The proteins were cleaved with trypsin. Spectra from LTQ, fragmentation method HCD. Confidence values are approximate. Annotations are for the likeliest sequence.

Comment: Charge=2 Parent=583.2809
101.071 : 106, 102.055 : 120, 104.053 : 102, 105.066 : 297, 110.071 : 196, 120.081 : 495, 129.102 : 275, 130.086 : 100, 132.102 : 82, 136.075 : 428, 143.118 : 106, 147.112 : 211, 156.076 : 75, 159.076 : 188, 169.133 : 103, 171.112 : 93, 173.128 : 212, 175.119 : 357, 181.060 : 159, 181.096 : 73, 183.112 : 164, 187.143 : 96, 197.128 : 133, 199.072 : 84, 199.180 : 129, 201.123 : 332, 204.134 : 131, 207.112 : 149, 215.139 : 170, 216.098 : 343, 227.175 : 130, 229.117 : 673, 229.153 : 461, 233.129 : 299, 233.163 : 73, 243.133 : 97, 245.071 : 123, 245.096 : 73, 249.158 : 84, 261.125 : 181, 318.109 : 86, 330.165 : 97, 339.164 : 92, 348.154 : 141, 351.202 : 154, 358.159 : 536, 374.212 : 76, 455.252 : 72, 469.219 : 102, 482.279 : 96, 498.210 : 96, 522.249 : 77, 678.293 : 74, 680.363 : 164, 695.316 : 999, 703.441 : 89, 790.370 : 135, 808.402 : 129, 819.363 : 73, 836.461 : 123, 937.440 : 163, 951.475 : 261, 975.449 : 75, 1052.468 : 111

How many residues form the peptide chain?
It has 9 residues.

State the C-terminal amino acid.
Arginine (R)

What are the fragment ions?
Imm-E at 102.055, Imm-M at 104.053, Imm-Y at 136.075, y(1) at 175.119, a(2) at 201.123, b(2) at 229.117, a(3) at 330.165, b(3) at 358.159, y(3) at 469.219, y(5)-NH3 at 678.293, y(5) at 695.316, y(6) at 808.402, y(7) at 937.440, y(8) at 1052.468

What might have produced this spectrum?
LDELPEYMR (99%)

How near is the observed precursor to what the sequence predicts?
The calculated m/z equals 583.2815; accordingly, the error equals -1.1 ppm.

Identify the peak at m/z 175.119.
m/z 175.119 is y(1): the last residue (R), charge 1+.